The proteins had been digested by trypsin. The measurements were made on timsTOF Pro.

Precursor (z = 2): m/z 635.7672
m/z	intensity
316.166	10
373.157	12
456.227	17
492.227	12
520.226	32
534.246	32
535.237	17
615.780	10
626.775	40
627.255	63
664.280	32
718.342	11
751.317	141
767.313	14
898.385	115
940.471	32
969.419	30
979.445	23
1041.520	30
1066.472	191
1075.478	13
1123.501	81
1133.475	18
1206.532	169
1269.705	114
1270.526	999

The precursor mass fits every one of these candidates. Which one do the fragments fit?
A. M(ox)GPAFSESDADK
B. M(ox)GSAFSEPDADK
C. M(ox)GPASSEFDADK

A, peptide M(ox)GPAFSESDADK. b and y ions that find a matching peak: 9 for A, 3 for B and 5 for C.

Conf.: 0.99
Fragment ions: 1270.53 = p; 1066.47 = y10; 751.32 = y7; 898.39 = y8; 1123.50 = y11; 627.26 = p-NH3^2+; 626.78 = p-H2O^2+; 520.23 = b5; 664.28 = y6; 969.42 = y9; 535.24 = y5; 456.23 = b5-CH4SO; 492.23 = a5; 373.16 = b4; 316.17 = int. PAF